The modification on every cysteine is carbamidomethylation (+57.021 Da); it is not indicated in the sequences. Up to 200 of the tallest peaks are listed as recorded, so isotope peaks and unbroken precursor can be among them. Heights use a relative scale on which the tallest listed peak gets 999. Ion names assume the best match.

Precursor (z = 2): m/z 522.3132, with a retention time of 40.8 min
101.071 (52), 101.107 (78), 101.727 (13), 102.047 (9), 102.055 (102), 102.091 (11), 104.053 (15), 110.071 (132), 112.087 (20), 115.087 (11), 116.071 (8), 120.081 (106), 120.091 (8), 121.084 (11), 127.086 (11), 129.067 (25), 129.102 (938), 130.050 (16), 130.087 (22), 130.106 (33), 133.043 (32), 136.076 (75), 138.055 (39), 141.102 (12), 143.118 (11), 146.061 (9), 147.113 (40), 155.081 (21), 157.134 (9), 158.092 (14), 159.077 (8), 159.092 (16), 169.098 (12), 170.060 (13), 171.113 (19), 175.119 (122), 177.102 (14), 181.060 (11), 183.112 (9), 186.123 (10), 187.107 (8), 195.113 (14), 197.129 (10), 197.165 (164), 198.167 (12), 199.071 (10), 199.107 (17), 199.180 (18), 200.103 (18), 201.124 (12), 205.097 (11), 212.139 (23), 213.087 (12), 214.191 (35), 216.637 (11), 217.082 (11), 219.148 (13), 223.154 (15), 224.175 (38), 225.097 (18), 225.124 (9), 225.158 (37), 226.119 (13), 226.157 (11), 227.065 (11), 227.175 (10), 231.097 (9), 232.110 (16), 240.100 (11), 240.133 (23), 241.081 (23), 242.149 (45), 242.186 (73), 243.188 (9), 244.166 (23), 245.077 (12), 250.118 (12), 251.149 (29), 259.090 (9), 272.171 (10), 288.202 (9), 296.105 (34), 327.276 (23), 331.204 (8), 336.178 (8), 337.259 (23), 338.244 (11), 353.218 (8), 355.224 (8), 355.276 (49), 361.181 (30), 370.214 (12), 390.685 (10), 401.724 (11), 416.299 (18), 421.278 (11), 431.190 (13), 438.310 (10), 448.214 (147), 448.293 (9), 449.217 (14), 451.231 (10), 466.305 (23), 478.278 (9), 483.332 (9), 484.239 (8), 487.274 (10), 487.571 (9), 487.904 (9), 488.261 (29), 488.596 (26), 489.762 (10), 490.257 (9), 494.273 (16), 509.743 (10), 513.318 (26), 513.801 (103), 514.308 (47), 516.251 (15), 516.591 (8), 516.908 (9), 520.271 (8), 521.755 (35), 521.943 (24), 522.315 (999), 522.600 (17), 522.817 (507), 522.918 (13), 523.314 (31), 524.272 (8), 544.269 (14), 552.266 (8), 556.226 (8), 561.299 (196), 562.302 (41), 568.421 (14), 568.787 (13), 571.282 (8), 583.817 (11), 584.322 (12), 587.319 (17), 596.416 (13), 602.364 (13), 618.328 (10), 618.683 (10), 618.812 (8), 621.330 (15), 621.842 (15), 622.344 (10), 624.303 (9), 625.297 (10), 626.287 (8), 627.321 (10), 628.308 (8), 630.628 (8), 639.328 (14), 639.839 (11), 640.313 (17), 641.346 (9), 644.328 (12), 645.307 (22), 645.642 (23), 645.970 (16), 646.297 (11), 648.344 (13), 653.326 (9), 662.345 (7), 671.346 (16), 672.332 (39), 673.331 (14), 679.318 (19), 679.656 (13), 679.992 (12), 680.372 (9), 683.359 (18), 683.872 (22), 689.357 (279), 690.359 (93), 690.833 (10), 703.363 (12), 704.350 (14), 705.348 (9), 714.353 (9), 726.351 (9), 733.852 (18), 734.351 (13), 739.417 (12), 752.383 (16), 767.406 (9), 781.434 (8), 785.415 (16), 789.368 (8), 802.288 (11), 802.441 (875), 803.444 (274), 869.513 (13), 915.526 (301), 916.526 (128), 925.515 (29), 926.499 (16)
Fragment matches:
175.119  y1
361.181  y3
448.214  y4
561.299  y5
689.357  y6
802.441  y7
401.724  y7++
915.526  y8
242.186  b2
483.332  b4
596.416  b5
869.513  b8
158.092  y1-NH3
431.190  y4-NH3
544.269  y5-NH3
671.346  y6-H2O
672.332  y6-NH3
336.178  y6-H2O++
785.415  y7-NH3
224.175  b2-H2O
225.158  b2-NH3
337.259  b3-H2O
338.244  b3-NH3
466.305  b4-NH3
101.107  a1
214.191  a2
327.276  a3
568.421  a5
513.801  prec-NH3++
522.315  prec++
183.112  IS-H2O internal
199.180  IL-CO internal
201.124  IS internal
227.175  IL internal
242.149  LQ internal
101.071  Q immonium
102.055  E immonium
112.087  R-NH3 immonium
243.188  b2 13C
449.217  y4 13C
522.817  prec++ 13C
523.314  prec++ 13C2
562.302  y5 13C
673.331  y6-NH3 13C
690.359  y6 13C
803.444  y7 13C
916.526  y8 13C
Rank 1: KILQISGER (99%)
Calculated mass: 1042.6135 Da; Error: -1.6 ppm; Matched intensity: 58%; Measured neutral mass: 1042.612 Da; Cleavage: one end was not made by the enzyme

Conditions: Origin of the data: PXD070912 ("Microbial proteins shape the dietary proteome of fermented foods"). Bead-beating lysis in 5% SDS, S-Trap digestion with trypsin, 1 µg peptides on 75 cm PepMap C18 nanoLC, 140 min gradient, Orbitrap Exploris 480 DDA top-15. Conditions of this sample: material: tempeh; extract: SDS lysate, S-Trap tryptic peptides. The digest was prepared with trypsin. Instrument used: Orbitrap Exploris 480. Fragmentation used: HCD.